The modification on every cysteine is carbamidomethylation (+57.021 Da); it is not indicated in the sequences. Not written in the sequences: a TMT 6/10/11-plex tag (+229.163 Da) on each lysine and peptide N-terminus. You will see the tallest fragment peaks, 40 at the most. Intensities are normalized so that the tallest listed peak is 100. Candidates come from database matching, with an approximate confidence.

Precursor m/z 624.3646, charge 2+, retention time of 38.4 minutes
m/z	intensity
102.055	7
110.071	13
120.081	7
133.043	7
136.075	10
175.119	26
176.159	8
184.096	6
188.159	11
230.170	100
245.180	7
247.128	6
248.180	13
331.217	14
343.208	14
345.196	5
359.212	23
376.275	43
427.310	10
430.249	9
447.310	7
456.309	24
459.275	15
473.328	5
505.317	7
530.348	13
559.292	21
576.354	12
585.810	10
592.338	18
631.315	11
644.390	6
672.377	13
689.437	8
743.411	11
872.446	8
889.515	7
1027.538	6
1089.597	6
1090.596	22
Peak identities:
- 376.28: y1 +K
- 505.32: y2 +E
- 576.35: y3 +A
- 689.44: y4 +L
- 889.52: y6 +AE
- 359.21: b1 +E
- 430.25: b2 +A
- 559.29: b3 +E
- 672.38: b4 +L
- 743.41: b5 +A
- 872.45: b6 +E
- 331.22: a1
- 102.06: imm(E)
- 230.17: whole tag
Peptide: EAELAEK
Confidence in the match: near certain, 99%
Chemical formula: C49[13C]8H96N10[15N]2O18
Calculated mass: 1246.7175 Da
Cleavages seen: 6 of 6
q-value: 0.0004
Observed mass: 1246.715 Da
Residues the ladder does not order: none

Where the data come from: The sample analysed here came from Mus musculus. The sample: material: CD4+ T cell blasts; extract: streptavidin affinity purification; mixed: p110δ-AviTag vs control pull-down, unstimulated vs TCR-stimulated. Proteins were subjected to digestion with trypsin. Instrument: Q Exactive Plus (fragmentation by HCD).